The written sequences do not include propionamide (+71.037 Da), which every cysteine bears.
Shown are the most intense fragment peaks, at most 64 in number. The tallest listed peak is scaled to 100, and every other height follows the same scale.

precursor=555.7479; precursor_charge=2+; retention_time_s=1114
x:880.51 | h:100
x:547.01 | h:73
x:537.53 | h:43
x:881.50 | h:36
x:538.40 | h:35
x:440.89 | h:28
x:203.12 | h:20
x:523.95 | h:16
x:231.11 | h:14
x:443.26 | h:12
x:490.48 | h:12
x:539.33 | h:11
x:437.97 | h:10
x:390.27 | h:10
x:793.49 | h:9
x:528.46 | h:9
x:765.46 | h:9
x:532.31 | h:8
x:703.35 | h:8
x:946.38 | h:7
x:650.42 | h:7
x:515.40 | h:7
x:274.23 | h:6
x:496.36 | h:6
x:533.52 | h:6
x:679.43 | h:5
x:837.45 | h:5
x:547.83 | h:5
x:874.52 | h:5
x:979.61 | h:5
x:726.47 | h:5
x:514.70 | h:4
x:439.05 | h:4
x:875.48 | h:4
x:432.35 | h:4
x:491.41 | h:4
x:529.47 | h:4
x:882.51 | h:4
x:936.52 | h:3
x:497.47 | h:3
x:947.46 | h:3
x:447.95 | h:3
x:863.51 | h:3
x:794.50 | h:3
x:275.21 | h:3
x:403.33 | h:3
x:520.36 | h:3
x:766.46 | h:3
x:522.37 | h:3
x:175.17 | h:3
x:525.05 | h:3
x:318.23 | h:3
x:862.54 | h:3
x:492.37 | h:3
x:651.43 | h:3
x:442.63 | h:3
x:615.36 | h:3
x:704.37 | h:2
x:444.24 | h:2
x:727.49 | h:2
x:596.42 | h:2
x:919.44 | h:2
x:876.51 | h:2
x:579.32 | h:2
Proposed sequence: MVSNM(ox)EEVR
Match confidence: 0.99
Formula: C43H75N13O17S2; Monoisotopic mass: 1109.4845 Da; Matched intensity: 53%; Cleavages seen: 8 of 8; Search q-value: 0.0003; Protein match: Glutamine--fructose-6-phosphate aminotransferase [isomerizing] (glmS, Q18CK9); Residues: 531-539; Measured neutral mass: 1109.481 Da
Peak labels: y1 (175.17); y2 (274.23); y3 (403.33); y4 (532.31); y5 (679.43); y6 (793.49); y7 (880.51); y7++ (440.89); y8++ (490.48); b2 (231.11); b3 (318.23); b5 (579.32); b7 (837.45); b8 (936.52); b8-NH3 (919.44); a2 (203.12); precursor-H2O++ (547.01); y6 isotope (794.50); y7 isotope (881.50)

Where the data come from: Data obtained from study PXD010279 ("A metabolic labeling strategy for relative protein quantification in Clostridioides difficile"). The sample under study is from Clostridioides difficile 630. The sample: strain: 630Δerm; material: cells; extract: cytosolic protein fraction; medium: brain heart infusion (BHI) complex medium; time: late exponential phase; internal standard: 15N-labelled cells grown on 15N-CDCM. The digest was prepared with trypsin. The mass spectrometer used was LTQ Orbitrap Velos, with CID as the fragmentation method. MS2 resolution: low (0.5 m/z tolerance).